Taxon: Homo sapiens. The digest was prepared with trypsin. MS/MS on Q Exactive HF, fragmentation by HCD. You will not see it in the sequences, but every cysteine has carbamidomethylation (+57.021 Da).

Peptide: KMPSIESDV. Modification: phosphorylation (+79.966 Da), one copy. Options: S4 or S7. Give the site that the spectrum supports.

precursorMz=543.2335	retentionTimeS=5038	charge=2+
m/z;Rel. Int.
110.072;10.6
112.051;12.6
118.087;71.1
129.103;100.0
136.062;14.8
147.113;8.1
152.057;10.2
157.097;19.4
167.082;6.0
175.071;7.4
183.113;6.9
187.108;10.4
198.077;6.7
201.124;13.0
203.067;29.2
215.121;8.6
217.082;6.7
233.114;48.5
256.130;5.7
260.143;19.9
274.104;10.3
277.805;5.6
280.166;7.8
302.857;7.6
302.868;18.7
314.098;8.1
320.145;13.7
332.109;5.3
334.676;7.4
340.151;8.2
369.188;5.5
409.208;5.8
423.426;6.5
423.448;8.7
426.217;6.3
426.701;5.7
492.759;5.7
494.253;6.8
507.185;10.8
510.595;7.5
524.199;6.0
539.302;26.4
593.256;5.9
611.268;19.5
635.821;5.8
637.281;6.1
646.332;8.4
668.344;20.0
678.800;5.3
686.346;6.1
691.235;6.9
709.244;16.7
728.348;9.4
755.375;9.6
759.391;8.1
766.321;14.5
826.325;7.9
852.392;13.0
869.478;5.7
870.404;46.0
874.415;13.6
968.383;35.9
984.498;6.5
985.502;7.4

So it is S4: KMPS(ph)IESDV. Take y3 at 320.145, b5 at 637.281 and b6 at 766.321: this evidence fits S4 and not S7.

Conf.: firm
Explained peaks:
118.09 y1
233.11 y2
320.15 y3
826.33 y7
260.14 b2
524.20 b4
637.28 b5
766.32 b6
968.38 b8
728.35 y7-H3PO4
426.22 b4-H3PO4
539.30 b5-H3PO4
668.34 b6-H3PO4
334.68 b6-H3PO4 2+
755.38 b7-H3PO4
870.40 b8-H3PO4
175.07 internal SD-CO
203.07 internal SD
217.08 internal ES
314.10 internal ESD-H2O
332.11 internal ESD
507.19 internal PS(ph)IE
709.24 internal PS(ph)IESD